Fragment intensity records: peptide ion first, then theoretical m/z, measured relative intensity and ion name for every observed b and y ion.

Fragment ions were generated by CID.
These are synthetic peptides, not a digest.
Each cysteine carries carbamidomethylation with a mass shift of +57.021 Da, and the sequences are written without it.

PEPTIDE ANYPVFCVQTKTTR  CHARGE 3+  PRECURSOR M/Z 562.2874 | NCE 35
[175.119 1] y1+
[186.087 6] b2+
[189.111 1] y3++
[253.158 1] y4++
[276.167 1] y2+
[349.151 12] b3+
[377.214 1] y3+
[417.246 1] y7++
[446.203 5] b4+
[497.261 3] y8++
[505.309 2] y4+
[545.272 3] b5+
[570.795 6] y9++
[606.357 1] y5+
[620.329 6] y10++
[668.856 100] y11++
[692.340 1] b6+
[705.348 1] b12++
[734.416 1] y6+
[750.387 35] y12++
[807.409 1] y13++
[833.484 1] y7+
[852.371 1] b7+
[951.439 1] b8+
[993.515 1] y8+
[1079.498 1] b9+
[1140.583 1] y9+
[1180.546 1] b10+
[1409.688 1] b12+

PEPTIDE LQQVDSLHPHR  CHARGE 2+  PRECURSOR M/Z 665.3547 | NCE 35
[242.150 9] b2+
[312.178 4] y2+
[330.190 1] y5++
[370.208 7] b3+
[373.706 1] y6++
[409.231 100] y3+
[431.220 1] y7++
[461.243 1] b8++
[469.277 4] b4+
[480.754 2] y8++
[544.783 16] y9++
[546.290 34] y4+
[578.299 1] b10++
[584.304 10] b5+
[608.813 9] y10++
[659.374 6] y5+
[671.336 2] b6+
[746.406 29] y6+
[784.420 9] b7+
[861.433 31] y7+
[921.479 81] b8+
[960.501 20] y8+
[1018.532 3] b9+
[1088.560 29] y9+
[1155.591 11] b10+

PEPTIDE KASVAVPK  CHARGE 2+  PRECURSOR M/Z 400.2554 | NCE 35
[147.113 10] y1+
[200.139 6] b2+
[229.142 1] b5++
[244.166 82] y2+
[257.173 2] y5++
[278.676 8] b6++
[287.171 7] b3+
[327.203 5] b7++
[336.208 3] y7++
[343.234 9] y3+
[386.240 8] b4+
[414.271 7] y4+
[457.277 6] b5+
[513.340 11] y5+
[556.345 88] b6+
[600.372 54] y6+
[653.398 11] b7+
[671.409 100] y7+

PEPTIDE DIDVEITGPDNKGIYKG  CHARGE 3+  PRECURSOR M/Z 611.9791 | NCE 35
[184.102 1] y3++
[204.134 1] y2+
[229.118 5] b2+
[269.155 1] y5++
[333.203 1] y6++
[344.145 4] b3+
[367.198 1] y3+
[390.224 1] y7++
[443.214 2] b4+
[480.282 2] y4+
[496.264 3] y9++
[524.775 8] y10++
[537.303 6] y5+
[572.256 2] b5+
[575.299 5] y11++
[631.841 3] y12++
[649.317 1] b12++
[665.398 1] y6+
[677.828 1] b13++
[685.340 2] b6+
[696.362 10] y13++
[734.370 1] b14++
[745.896 6] y14++
[779.441 1] y7+
[786.388 2] b7+
[803.410 100] y15++
[815.902 1] b15++
[843.409 1] b8+
[859.952 1] y16++
[879.949 1] b16++
[894.468 1] y8+
[940.462 1] b9+
[991.521 1] y9+
[1048.542 1] y10+
[1055.489 1] b10+
[1149.590 1] y11+
[1169.532 1] b11+
[1467.733 1] b14+

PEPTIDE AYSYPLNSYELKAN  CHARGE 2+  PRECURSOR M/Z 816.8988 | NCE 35
[235.108 2] b2+
[322.140 8] b3+
[332.193 14] y3+
[412.711 1] y7++
[445.277 7] y4+
[485.203 4] b4+
[574.801 25] y10++
[582.256 1] b5+
[656.333 25] y11++
[695.340 3] b6+
[699.849 19] y12++
[715.354 2] b12++
[737.383 9] y6+
[750.872 19] b13++
[781.380 3] y13++
[809.383 4] b7+
[824.415 5] y7+
[896.415 2] b8+
[938.458 10] y8+
[1051.542 4] y9+
[1059.478 3] b9+
[1148.595 100] y10+
[1188.521 6] b10+
[1301.605 11] b11+
[1311.658 6] y11+
[1398.690 8] y12+
[1429.700 10] b12+
[1500.737 2] b13+

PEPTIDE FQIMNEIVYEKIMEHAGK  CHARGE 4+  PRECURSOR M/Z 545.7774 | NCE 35
[181.096 1] y5+++
[204.134 1] y2+
[206.619 1] y4++
[262.471 1] y7+++
[271.140 1] y5++
[275.171 1] y3+
[276.134 35] b2+
[305.169 1] y8+++
[336.660 1] y6++
[348.183 1] y9+++
[389.218 10] b3+
[393.202 1] y7++
[402.538 8] y10+++
[412.230 3] y4+
[435.560 24] y11+++
[457.250 5] y8++
[516.269 2] y13+++
[520.259 5] b4+
[521.771 9] y9++
[541.273 1] y5+
[554.284 2] y14+++
[603.303 44] y10++
[634.302 5] b5+
[635.658 100] y16+++
[635.979 100] b15+++
[652.837 89] y11++
[659.658 1] b16+++
[672.313 18] y6+
[678.345 5] y17+++
[678.666 5] b17+++
[698.352 2] b11++
[709.379 30] y12++
[754.895 2] b12++
[763.344 41] b6+
[773.900 11] y13++
[785.397 1] y7+
[820.415 1] b13++
[830.922 48] y14++
[876.428 10] b7+
[896.442 13] y15++
[913.492 1] y8+
[952.984 1] y16++
[953.466 1] b15++
[975.497 1] b8+
[988.984 1] b16++
[1017.495 1] b17++
[1042.535 1] y9+
[1138.560 1] b9+
[1205.598 1] y10+
[1395.698 1] b11+

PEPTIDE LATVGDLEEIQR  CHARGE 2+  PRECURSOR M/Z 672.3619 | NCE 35
[286.176 11] b3+
[303.178 13] y2+
[385.245 7] b4+
[394.219 1] y6++
[416.262 17] y3+
[442.266 4] b5+
[480.243 2] y8++
[529.777 4] y9++
[545.304 30] y4+
[557.293 6] b6+
[580.301 58] y10++
[615.820 4] y11++
[787.431 18] y6+
[799.420 8] b8+
[902.458 23] y7+
[928.462 7] b9+
[959.479 100] y8+
[1041.546 7] b10+
[1058.548 19] y9+
[1159.595 8] y10+
[1169.605 7] b11+
[1230.632 1] y11+

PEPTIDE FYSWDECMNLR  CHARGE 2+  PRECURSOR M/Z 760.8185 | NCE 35
[288.203 6] y2+
[311.139 20] b2+
[398.171 19] b3+
[402.246 16] y3+
[411.683 2] y6++
[469.197 2] y7++
[533.286 21] y4+
[562.237 6] y8++
[584.250 4] b4+
[605.753 26] y9++
[687.284 18] y10++
[693.317 28] y5+
[699.277 19] b5+
[822.360 29] y6+
[828.320 4] b6+
[937.387 61] y7+
[988.351 5] b7+
[1119.391 7] b8+
[1123.466 31] y8+
[1210.498 100] y9+
[1233.434 3] b9+
[1346.518 11] b10+
[1373.561 1] y10+

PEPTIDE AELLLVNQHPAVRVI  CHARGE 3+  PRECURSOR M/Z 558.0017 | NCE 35
[201.087 9] b2+
[231.170 1] y2+
[279.192 1] y5++
[314.171 18] b3+
[327.719 2] y6++
[387.271 2] y3+
[396.248 5] y7++
[427.255 16] b4+
[460.277 6] y8++
[486.340 1] y4+
[509.788 3] b9++
[517.299 26] y9++
[540.339 21] b5+
[557.377 1] y5+
[558.314 1] b10++
[566.833 35] y10++
[623.375 100] y11++
[639.408 10] b6+
[643.367 1] b12++
[654.430 7] y6+
[679.917 72] y12++
[721.417 1] b13++
[736.459 75] y13++
[753.451 2] b7+
[770.952 20] b14++
[791.489 2] y7+
[800.980 1] y14++
[881.509 1] b8+
[919.547 1] y8+
[1018.568 1] b9+
[1033.590 1] y9+
[1132.659 1] y10+

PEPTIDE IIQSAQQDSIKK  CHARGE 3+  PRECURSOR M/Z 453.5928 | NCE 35
[147.113 1] y1+
[227.175 15] b2+
[238.166 1] y4++
[275.208 1] y2+
[295.679 1] y5++
[355.234 4] b3+
[459.256 1] y8++
[475.324 1] y4+
[502.772 16] y9++
[513.303 1] b5+
[566.801 100] y10++
[590.351 1] y5+
[623.344 24] y11++
[641.362 1] b6+
[718.409 1] y6+
[846.468 1] y7+
[884.447 1] b8+
[917.505 1] y8+
[971.479 1] b9+
[1004.537 1] y9+
[1084.563 1] b10+

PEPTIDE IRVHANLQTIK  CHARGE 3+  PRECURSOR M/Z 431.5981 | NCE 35
[147.113 23] y1+
[185.134 1] b3++
[245.155 4] y4++
[253.664 66] b4++
[260.197 7] y2+
[270.192 6] b2+
[289.182 44] b5++
[301.697 2] y5++
[346.204 100] b6++
[358.719 4] y6++
[361.245 16] y3+
[369.261 4] b3+
[394.237 20] y7++
[402.746 35] b7++
[462.767 4] y8++
[466.775 63] b8++
[489.303 25] y4+
[506.320 88] b4+
[512.301 6] y9++
[517.299 52] b9++
[573.841 11] b10++
[577.357 10] b5+
[590.352 6] y10++
[602.387 47] y5+
[691.400 8] b6+
[716.430 45] y6+
[787.467 21] y7+
[804.484 7] b7+
[924.526 1] y8+
[932.542 2] b8+
[1033.590 2] b9+

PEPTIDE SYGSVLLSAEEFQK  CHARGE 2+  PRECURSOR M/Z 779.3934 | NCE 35
[251.103 2] b2+
[275.171 2] y2+
[308.124 2] b3+
[395.156 3] b4+
[422.240 10] y3+
[476.243 16] y8++
[494.225 6] b5+
[532.785 1] y9++
[551.282 18] y4+
[582.319 1] y10++
[607.309 9] b6+
[654.346 3] y12++
[680.325 26] y5+
[720.393 18] b7+
[751.362 71] y6+
[807.425 6] b8+
[838.394 100] y7+
[878.462 5] b9+
[951.478 60] y8+
[1007.504 8] b10+
[1064.562 55] y9+
[1136.547 8] b11+
[1163.631 9] y10+
[1250.663 3] y11+
[1283.615 4] b12+
[1307.684 9] y12+
[1411.674 10] b13+

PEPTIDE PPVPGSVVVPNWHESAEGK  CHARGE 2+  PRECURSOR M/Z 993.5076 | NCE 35
[294.181 5] b3+
[333.177 1] y3+
[391.234 1] b4+
[404.214 1] y4+
[448.255 3] b5+
[491.246 8] y5+
[529.239 2] y9++
[535.287 3] b6+
[577.765 1] y10++
[620.289 9] y6+
[627.299 4] y11++
[634.356 7] b7+
[683.867 5] b13++
[726.367 3] y13++
[733.424 21] b8+
[748.388 16] b14++
[757.348 10] y7+
[791.904 9] b15++
[798.394 3] y15++
[827.423 7] b16++
[832.493 51] b9+
[846.921 27] y16++
[891.944 32] b17++
[896.455 8] y17++
[920.455 27] b18++
[929.545 27] b10+
[943.427 7] y8+
[944.981 7] y18++
[1043.588 4] b11+
[1057.470 3] y9+
[1154.522 100] y10+
[1229.668 8] b12+
[1253.591 25] y11+
[1352.659 20] y12+
[1366.727 12] b13+
[1451.728 7] y13+
[1495.769 14] b14+
[1538.760 2] y14+
[1582.801 4] b15+
[1595.781 4] y15+
[1653.838 3] b16+
[1692.834 47] y16+
[1782.881 1] b17+
[1791.902 1] y17+
[1839.902 1] b18+